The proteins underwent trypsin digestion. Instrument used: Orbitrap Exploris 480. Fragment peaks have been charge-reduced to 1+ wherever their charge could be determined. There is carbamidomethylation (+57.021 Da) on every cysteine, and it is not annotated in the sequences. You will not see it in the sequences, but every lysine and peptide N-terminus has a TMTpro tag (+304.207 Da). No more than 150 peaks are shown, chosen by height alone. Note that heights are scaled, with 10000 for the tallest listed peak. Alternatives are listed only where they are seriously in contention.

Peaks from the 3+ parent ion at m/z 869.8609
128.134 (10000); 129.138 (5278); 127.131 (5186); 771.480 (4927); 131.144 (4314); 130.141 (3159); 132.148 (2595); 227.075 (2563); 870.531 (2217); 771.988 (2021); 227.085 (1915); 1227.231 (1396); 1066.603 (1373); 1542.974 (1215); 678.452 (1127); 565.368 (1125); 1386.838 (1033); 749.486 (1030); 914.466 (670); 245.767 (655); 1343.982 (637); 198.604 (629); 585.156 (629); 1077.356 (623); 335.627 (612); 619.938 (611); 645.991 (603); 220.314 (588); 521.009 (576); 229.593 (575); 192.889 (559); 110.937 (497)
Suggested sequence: FILATTDPQKIPVTVLSR
Conf.: 0.90
Modifications: only the fixed ones
Molecular formula: C108[13C]14H205N25[15N]4O32
Mass error: -1.8 ppm
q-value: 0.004
Observed mass: 2606.561 Da
Explained peaks: reporter ion 128.13, reporter ion 129.14, reporter ion 127.13, y7 771.48, reporter ion 131.14, reporter ion 130.14, reporter ion 132.15, b7 1066.60, b3 678.45, b2 565.37, b4 749.49